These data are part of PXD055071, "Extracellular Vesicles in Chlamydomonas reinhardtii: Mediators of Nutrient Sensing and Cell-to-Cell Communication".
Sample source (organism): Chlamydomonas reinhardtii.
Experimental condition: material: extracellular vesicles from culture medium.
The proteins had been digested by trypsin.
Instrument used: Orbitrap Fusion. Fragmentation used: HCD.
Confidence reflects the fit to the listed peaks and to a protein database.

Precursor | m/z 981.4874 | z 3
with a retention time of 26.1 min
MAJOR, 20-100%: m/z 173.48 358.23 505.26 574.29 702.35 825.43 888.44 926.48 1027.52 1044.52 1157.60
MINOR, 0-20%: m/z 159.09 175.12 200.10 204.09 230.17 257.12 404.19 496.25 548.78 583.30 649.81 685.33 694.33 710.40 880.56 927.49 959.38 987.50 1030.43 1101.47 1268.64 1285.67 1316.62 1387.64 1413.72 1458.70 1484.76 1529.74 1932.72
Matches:
1. [TMT6plex]-QPPGTDTTSSDAAAQQLGVWQGLNDR: 0.99
Elemental formula: C121[13C]4H197N36[15N]O45 | Precursor error: +1.2 ppm | From protein: Chitinase (CHLRE_10g458350v5, A0A2K3DBP7) | Residues: 4194-4219 | Taxon: Chlamydomonas reinhardtii
Peak annotations: y1 (175.12), y3 (404.19), y5 (574.29), y6 (702.35), y7 (888.44), y8 (987.50), y9 (1044.52), y10 (1157.60), y11 (1285.67), y12 (1413.72), y13 (1484.76), b1 (358.23), b5 (710.40), b6 (825.43), b7 (926.48), b8 (1027.52), b11 (1316.62), b12 (1387.64), b13 (1458.70), b14 (1529.74), y6-NH3 (685.33), y11-NH3 (1268.64), int(AQ) (200.10), int(QQ) (257.12), Imm-W (159.09), tag ion (230.17)